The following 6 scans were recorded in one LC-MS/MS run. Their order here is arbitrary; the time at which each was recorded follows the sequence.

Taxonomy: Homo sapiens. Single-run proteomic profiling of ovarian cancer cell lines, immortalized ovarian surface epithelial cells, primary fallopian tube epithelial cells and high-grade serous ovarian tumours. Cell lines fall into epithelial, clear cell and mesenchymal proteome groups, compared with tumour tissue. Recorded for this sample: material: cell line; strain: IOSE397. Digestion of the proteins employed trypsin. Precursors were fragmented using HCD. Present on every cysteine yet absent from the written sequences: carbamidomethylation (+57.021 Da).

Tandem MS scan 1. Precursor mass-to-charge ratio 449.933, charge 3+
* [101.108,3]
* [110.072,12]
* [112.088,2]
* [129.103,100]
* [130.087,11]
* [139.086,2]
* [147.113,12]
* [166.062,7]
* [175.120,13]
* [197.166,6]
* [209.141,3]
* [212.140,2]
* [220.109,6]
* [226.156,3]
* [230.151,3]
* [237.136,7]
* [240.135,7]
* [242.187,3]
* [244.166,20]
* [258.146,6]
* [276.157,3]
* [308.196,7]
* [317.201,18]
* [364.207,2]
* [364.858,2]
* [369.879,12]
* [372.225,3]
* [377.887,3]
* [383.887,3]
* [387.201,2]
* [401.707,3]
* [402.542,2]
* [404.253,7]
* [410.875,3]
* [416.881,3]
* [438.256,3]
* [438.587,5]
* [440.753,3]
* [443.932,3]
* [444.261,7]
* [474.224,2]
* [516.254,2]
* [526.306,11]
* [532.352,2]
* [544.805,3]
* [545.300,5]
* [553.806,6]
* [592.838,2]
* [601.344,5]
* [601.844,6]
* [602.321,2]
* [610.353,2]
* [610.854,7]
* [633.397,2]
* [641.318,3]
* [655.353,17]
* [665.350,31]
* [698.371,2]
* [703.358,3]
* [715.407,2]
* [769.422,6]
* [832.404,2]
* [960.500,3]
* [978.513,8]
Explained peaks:
147.113: y1
276.157: y2
404.253: y3
532.352: y4
633.397: y5
317.201: y5++
978.513: y8
553.806: y9++
610.353: y10++
242.187: b2
715.407: b6
601.344: b10++
129.103: y1-H2O
130.087: y1-NH3
258.146: y2-H2O
308.196: y5-H2O++
960.500: y8-H2O
544.805: y9-H2O++
545.300: y9-NH3++
601.844: y10-NH3++
698.371: b6-NH3
592.838: b10-NH3++
101.108: a1
443.932: prec-H2O+++
444.261: prec-NH3+++
474.224: internal KTED
Shortlist:
- KIKTEDTKKEK (90%)
tR = 13.6 min

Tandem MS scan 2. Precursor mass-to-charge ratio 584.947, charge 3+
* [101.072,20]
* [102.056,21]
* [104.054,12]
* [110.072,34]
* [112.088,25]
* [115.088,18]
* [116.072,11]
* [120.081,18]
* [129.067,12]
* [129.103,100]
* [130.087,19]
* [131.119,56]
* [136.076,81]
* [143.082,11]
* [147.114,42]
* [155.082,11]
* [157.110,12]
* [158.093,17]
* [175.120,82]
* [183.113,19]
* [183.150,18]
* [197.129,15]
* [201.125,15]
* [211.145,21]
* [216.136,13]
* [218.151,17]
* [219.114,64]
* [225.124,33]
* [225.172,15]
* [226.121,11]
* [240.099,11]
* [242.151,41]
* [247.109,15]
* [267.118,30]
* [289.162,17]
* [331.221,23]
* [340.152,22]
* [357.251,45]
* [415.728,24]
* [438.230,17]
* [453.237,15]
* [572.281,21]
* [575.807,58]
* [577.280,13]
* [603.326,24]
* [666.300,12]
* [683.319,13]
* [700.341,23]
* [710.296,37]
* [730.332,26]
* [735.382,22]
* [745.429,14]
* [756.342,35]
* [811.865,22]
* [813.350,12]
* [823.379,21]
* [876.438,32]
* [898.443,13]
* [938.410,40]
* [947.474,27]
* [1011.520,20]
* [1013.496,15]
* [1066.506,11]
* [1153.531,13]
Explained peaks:
147.114: y1
218.151: y2
710.296: y6
823.379: y7
938.410: y8
1066.506: y9
1153.531: y10
577.280: y10++
756.342: y14++
242.151: b2
129.103: y1-H2O
130.087: y1-NH3
201.125: y2-NH3
811.865: y15-NH3++
225.124: b2-NH3
101.072: imm. Q
104.054: imm. M
Shortlist:
- IQAATDSKDISNCMAK (90%)
tR = 69.3 min

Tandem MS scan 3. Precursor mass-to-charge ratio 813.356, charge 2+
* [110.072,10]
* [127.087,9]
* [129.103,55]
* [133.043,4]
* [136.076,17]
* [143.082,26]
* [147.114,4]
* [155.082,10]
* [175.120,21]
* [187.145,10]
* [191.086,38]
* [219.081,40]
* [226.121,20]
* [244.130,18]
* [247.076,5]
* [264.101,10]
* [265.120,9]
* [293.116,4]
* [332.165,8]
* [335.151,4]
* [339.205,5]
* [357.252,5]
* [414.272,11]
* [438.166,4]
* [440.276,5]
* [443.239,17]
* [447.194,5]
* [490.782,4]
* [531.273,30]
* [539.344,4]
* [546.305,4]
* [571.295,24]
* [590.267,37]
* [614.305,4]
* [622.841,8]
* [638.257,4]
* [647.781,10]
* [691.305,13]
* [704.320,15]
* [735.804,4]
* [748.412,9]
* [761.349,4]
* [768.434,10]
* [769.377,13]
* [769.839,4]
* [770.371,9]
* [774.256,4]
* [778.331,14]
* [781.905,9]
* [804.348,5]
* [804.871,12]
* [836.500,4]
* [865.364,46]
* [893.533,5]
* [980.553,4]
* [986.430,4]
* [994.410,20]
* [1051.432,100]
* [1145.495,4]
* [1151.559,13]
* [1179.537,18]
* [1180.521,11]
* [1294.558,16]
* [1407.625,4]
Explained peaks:
175.120: y1
335.151: y2
531.273: y4
691.305: y5
778.331: y6
865.364: y7
994.410: y8
1051.432: y9
1179.537: y10
590.267: y10++
1294.558: y11
647.781: y11++
1407.625: y12
704.320: y12++
769.839: y13++
219.081: b2
332.165: b3
447.194: b4
761.349: b7
614.305: b6-H2O
191.086: a2
804.348: prec-H2O++
244.130: internal DK
133.043: imm. C(cam)
Shortlist:
- SMLDKGESSCPVCR (90%)
tR = 64.2 min

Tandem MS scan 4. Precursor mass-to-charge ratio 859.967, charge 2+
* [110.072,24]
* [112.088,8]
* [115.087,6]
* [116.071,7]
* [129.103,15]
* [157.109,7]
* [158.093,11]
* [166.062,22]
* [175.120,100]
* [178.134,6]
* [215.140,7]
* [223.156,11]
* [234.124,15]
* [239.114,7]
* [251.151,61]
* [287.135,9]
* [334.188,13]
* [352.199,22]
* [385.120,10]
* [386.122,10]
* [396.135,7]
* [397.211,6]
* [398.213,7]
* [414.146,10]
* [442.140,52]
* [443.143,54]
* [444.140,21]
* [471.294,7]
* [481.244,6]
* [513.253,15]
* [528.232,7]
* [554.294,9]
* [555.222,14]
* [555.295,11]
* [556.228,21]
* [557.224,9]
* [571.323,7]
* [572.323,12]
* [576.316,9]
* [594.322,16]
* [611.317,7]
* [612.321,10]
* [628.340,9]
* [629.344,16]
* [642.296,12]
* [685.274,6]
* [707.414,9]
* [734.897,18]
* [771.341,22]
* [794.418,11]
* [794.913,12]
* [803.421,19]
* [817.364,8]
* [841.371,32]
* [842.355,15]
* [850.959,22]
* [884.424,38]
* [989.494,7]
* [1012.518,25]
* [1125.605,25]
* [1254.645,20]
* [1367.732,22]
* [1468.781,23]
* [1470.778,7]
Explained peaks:
175.120: y1
513.253: y4
642.296: y5
771.341: y6
884.424: y7
1012.518: y8
1125.605: y9
1254.645: y10
1367.732: y11
1468.781: y12
734.897: y12++
803.421: y13++
251.151: b2
352.199: b3
594.322: b5
707.414: b6
157.109: y1-H2O
158.093: y1-NH3
794.418: y13-H2O++
794.913: y13-NH3++
334.188: b3-H2O
576.316: b5-H2O
223.156: a2
850.959: prec-H2O++
215.140: internal TL
239.114: internal HT
481.244: internal HTLE
110.072: imm. H
112.088: imm. R-NH3
Shortlist:
- IHTLELKLEESHNR (99%)
tR = 74.4 min

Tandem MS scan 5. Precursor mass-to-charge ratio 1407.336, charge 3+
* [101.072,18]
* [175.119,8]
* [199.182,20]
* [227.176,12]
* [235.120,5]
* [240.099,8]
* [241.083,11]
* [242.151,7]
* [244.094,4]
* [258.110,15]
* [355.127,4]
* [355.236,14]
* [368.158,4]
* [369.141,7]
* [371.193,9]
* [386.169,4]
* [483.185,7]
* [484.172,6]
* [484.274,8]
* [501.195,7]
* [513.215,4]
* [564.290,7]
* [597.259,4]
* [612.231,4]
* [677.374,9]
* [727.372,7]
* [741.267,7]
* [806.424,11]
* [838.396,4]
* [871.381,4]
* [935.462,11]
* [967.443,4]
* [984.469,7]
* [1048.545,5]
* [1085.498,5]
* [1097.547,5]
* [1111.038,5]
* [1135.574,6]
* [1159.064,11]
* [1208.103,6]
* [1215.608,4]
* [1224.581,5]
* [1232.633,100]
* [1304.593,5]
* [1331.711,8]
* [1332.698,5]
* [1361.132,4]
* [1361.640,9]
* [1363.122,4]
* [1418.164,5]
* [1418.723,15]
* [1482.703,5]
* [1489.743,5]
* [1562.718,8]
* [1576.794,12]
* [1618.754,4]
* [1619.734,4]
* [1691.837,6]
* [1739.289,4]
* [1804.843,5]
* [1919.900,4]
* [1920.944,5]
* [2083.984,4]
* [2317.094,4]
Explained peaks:
175.119: y1
564.290: y4
677.374: y5
806.424: y6
935.462: y7
1048.545: y8
1135.574: y9
1232.633: y10
1331.711: y11
1418.723: y12
1489.743: y13
1576.794: y14
1691.837: y15
1919.900: y17
2317.094: y20
1159.064: y20++
1224.581: y21++
1304.593: y22++
1361.132: y23++
1618.754: y27++
1804.843: y30++
227.176: b2
355.236: b3
484.274: b4
727.372: b6
984.469: b8
1097.547: b9
1215.608: y10-NH3
838.396: b7-NH3
967.443: b8-NH3
1482.703: b12-NH3
199.182: a2
235.120: internal PH
240.099: internal QE-H2O
242.151: internal LQ
244.094: internal QD
258.110: internal QE
368.158: internal QEQ-H2O
371.193: internal LQE
386.169: internal QEQ
501.195: internal QEQD
101.072: imm. Q
1361.640: y23++ isotope
Shortlist:
- LLQEQDQELCEILCMPHYDIDSASVPSLEELNQFR (99%)
tR = 243.3 min

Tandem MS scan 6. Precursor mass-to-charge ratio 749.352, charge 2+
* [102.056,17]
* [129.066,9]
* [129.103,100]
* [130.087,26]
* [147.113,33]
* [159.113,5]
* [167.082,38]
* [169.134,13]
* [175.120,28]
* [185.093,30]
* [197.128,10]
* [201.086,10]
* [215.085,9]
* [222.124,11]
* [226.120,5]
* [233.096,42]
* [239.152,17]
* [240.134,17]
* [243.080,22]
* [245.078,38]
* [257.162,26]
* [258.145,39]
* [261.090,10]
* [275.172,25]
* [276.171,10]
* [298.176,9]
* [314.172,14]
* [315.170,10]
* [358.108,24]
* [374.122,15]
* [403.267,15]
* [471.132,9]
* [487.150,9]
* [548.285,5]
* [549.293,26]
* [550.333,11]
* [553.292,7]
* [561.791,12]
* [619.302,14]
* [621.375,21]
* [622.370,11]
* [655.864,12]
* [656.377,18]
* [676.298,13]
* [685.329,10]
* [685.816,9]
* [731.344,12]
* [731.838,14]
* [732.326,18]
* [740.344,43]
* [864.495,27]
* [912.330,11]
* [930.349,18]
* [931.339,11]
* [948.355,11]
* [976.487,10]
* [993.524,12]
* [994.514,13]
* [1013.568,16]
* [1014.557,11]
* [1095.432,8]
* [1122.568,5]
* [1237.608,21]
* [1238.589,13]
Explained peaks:
147.113: y1
275.172: y2
403.267: y3
550.333: y4
621.375: y5
864.495: y7
993.524: y8
1122.568: y9
561.791: y9++
1237.608: y10
619.302: y10++
261.090: b2
948.355: b8
1095.432: b9
676.298: b11++
129.103: y1-H2O
130.087: y1-NH3
257.162: y2-H2O
258.145: y2-NH3
243.080: b2-H2O
358.108: b3-H2O
487.150: b4-H2O
930.349: b8-H2O
931.339: b8-NH3
102.056: a1
233.096: a2
740.344: prec-H2O++
245.078: internal DE
276.171: internal FK
374.122: internal DEE
Shortlist:
- EMDEEDKAFKQK (99%)
tR = 39.8 min